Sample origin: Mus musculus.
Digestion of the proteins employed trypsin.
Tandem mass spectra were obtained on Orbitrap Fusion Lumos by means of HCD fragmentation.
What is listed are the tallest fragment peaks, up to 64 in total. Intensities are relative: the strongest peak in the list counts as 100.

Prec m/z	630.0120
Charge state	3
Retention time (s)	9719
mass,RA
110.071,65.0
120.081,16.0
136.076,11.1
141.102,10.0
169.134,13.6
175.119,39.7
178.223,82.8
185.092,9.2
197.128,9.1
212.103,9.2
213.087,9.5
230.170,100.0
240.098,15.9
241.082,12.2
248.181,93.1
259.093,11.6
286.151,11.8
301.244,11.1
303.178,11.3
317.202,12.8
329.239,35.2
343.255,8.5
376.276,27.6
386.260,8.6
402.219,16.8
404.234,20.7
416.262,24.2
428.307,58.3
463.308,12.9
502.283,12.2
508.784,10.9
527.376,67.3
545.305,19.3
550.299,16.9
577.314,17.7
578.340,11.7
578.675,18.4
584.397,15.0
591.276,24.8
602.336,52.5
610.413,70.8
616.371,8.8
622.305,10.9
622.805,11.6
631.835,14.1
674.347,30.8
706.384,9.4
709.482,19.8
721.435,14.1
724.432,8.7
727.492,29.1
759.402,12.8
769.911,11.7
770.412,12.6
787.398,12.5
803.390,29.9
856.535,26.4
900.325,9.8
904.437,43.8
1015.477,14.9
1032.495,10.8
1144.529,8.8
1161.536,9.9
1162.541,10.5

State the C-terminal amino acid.
That is arginine (R).

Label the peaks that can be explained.
175.12	y1
230.17	cleaved tag
286.15	y2-NH3
301.24	a1
303.18	y2
329.24	b1
416.26	y3
428.31	b2
527.38	b3
545.31	y4
610.41	b4-H2O
674.35	y5
709.48	b5-H2O
727.49	b5
803.39	y6
856.54	b6
904.44	y7
1015.48	y8-NH3
1032.50	y8
1161.54	y9
1162.54	y9 iso1

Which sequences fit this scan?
{"(tmt)-VVVTVEQTEEELQR": "very high"}

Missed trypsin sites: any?
Missed cleavages: none.